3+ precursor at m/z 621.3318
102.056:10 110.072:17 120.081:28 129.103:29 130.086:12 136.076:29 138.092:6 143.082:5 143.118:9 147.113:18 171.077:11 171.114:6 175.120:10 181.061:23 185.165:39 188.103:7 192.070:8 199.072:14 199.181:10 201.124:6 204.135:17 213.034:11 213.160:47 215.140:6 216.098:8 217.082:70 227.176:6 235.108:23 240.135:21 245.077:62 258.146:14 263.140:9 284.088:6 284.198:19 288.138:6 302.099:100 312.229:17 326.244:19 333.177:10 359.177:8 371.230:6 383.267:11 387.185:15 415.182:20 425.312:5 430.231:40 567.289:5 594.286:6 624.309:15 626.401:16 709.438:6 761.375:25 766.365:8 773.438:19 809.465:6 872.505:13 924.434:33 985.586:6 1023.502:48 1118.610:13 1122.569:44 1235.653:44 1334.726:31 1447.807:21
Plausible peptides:
#1 DEGLIVLVVYHGHPEGK	high, 99%
Mods: none
Molecular formula: C85H132N22O25
Monoisotopic mass: 1860.9734 Da
Share of listed intensity explained: 75%
Bonds covered: 15 of 16
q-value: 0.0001
Order not shown by the fragments: D1-E2
Matched peaks: 102.06 is imm. E; 110.07 is imm. H; 129.10 is y1-H2O; 130.09 is y1-NH3; 136.08 is imm. Y; 143.12 is internal GL-CO; 147.11 is y1; 171.11 is internal GL; 185.17 is internal IV-CO; 199.18 is internal LI-CO; 204.14 is y2; 213.16 is internal IV; 217.08 is a2; 227.18 is internal LI; 245.08 is b2; 263.14 is internal VY; 284.09 is b3-H2O; 284.20 is internal GLI; 302.10 is b3; 312.23 is internal VLV; 326.24 is internal LIV; 333.18 is y3; 383.27 is internal GLIV; 387.19 is a4; 415.18 is b4; 425.31 is internal IVLV; 430.23 is y4; 567.29 is y5; 624.31 is y6; 761.38 is y7; 809.47 is y15++; 924.43 is y8; 1023.50 is y9; 1122.57 is y10; 1235.65 is y11; 1334.73 is y12; 1447.81 is y13

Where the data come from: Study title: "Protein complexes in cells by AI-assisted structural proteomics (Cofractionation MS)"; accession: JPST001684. The origin of the sample is Bacillus subtilis subsp. subtilis str. 168. Sample details: strain: 168. Digest: trypsin. Instrument of acquisition: Q Exactive.